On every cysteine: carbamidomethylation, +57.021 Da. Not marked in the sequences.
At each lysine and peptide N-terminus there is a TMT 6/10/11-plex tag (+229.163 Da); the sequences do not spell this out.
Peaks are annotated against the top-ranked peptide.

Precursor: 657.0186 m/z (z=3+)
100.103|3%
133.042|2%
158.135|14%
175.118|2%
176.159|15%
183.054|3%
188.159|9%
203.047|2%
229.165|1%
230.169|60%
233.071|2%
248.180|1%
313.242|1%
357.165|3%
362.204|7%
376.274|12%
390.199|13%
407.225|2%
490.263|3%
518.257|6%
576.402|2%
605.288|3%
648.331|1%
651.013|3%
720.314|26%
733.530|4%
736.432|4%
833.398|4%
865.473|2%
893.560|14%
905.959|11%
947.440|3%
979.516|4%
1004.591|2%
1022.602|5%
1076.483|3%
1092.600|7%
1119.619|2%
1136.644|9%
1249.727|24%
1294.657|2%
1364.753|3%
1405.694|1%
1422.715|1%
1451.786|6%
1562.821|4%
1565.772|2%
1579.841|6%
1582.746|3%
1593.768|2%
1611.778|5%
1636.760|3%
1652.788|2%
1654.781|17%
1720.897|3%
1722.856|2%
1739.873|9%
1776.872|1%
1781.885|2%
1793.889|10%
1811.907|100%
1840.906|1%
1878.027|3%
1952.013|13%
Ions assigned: 376.274 y1; 733.530 y2; 893.560 y3; 1022.602 y4; 1136.644 y5; 1249.727 y6; 1364.753 y7; 1451.786 y8; 1579.841 y9; 390.199 b1; 518.257 b2; 605.288 b3; 720.314 b4; 833.398 b5; 947.440 b6; 1076.483 b7; 1593.768 b9; 1004.591 y4-H2O; 1119.619 y5-NH3; 1562.821 y9-NH3; 362.204 a1; 490.263 a2; 1565.772 a9; 651.013 precursor-H2O+++; 133.042 imm(C(cam)); 230.169 intact tag
Call: CQSDINECKK, probability 0.99
Mods: only the fixed ones
Monoisotopic mass: 1968.0377 Da
Mass error: -1.9 ppm
Share of listed intensity explained: 46%
Order taken from the database: none

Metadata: The biological material was derived from Nematostella vectensis. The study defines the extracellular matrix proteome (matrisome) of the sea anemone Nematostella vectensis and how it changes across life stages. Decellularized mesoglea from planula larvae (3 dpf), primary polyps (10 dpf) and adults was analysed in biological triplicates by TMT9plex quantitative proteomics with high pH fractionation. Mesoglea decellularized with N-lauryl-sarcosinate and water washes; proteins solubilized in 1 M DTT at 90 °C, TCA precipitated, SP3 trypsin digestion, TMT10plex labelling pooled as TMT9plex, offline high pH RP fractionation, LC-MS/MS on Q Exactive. The digesting enzyme was trypsin. Spectrometer: Q Exactive.